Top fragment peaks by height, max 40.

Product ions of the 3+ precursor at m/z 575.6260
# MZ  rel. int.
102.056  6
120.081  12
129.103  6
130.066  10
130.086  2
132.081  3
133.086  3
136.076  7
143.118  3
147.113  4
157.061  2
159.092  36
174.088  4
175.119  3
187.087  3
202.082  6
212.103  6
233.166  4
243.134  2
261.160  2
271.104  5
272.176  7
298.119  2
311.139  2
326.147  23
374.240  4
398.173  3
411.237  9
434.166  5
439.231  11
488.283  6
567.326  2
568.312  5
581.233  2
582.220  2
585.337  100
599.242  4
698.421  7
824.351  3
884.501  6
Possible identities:
* NSSYFIEWIPNNIK - 99%
PTMs: none
Formula: C81H117N19O23
Calculated mass: 1723.8570 Da
Precursor mass error: -0.5 ppm
Cleavages seen: 8 of 13
Organism: Trypanosoma brucei
Measured neutral mass: 1723.856 Da
Peak annotations: y5 585.337, imm. W 159.092, internal PNN 326.147, imm. F 120.081, internal IPNN 439.231, y6 698.421, imm. Y 136.076, imm. E 102.056, b2 202.082, internal PN 212.103, y4 488.283, y7 884.501, y1-H2O 129.103, b4-H2O 434.166, b3-H2O 271.104, y5-NH3 568.312, y3 374.240, internal FI-CO 233.166, y1 147.113, b5 599.242, a2 174.088, b7-NH3 824.351, internal SYF 398.173, internal FI 261.160, b5-NH3 582.220, internal IE 243.134, internal YF 311.139, b5-H2O 581.233, y1-NH3 130.086

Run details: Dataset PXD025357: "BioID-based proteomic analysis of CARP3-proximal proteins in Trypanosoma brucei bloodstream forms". Sample origin: Trypanosoma brucei. BioID streptavidin enrichment; short SDS-PAGE single band, reduction, alkylation, in-gel trypsin digest; nanoLC C18 108 min gradient on Q Exactive, positive mode, top-12 data-dependent HCD. Experimental condition: material: cells; time: bloodstream form. Digestion enzyme: trypsin. The spectra were recorded on Q Exactive. Note that fragments of known charge are reported as if singly charged.